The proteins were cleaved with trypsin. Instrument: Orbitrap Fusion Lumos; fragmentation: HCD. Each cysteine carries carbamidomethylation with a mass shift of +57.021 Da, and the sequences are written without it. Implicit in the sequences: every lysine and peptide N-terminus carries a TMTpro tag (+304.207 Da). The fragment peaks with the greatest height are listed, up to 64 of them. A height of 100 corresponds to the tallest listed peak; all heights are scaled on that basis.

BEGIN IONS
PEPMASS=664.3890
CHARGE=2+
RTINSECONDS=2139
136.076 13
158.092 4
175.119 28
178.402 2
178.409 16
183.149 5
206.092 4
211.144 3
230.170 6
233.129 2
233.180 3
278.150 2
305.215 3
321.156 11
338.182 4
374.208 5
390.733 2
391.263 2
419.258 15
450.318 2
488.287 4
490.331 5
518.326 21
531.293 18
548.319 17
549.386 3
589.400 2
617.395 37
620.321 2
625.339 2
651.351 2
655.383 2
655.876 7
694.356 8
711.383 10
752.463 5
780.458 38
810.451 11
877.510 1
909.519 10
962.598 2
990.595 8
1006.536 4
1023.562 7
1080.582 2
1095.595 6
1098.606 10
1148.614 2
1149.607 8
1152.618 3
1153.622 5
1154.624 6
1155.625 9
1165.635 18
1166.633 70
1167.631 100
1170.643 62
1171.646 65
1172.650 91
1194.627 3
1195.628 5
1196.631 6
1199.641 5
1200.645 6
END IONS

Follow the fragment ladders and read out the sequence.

At charge 2+, a precursor m/z of 664.3890 gives a neutral mass of 1326.763 Da.

With water plus a proton (19.018) as the starting point, the y ladder from the C-terminus reads:
y1 175.119: +156.101 = R
y2 338.182: +163.063 = Y
y4 548.319: +210.137 = a gap that may be L/I + P (this step gives no order)
y5 711.383: +163.064 = Y
y6 810.451: +99.068 = V
y7 909.519: +99.068 = V
Difference between MH+ and the last y ion: 418.25 = N with the terminal +304.21

b series, N-terminal residue first, counted from a proton (1.007):
b1 419.258: +418.251 = N with the terminal +304.21
b2 518.326: +99.068 = V
b3 617.395: +99.069 = V
b4 780.458: +163.063 = Y
b5 877.510: +97.052 = P
b6 990.595: +113.085 = L/I
Last b ion to whole peptide (MH+, less water): 319.17 = a gap that may be R + Y (this step gives no order)

matched_peptide = NVVYPLYR; calculated_mass = 1326.762 Da. The ladders do not distinguish L from I.

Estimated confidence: secure
Peak identities: 780.458 = b_4; 617.395 = b_3; 175.119 = y_1; 518.326 = b_2; 531.293 = y_4-NH3; 548.319 = y_4; 419.258 = b_1; 136.076 = imm(Y); 321.156 = y_2-NH3; 810.451 = y_6; 909.519 = y_7; 711.383 = y_5; 990.595 = b_6; 694.356 = y_5-NH3; 655.876 = p-NH3^2; 374.208 = internal YPL; 490.331 = a_2; 752.463 = a_4; 338.182 = y_2; 158.092 = y_1-NH3; 305.215 = cleaved tag; 391.263 = a_1; 589.400 = a_3; 962.598 = a_6; 655.383 = p-H2O^2; 877.510 = b_5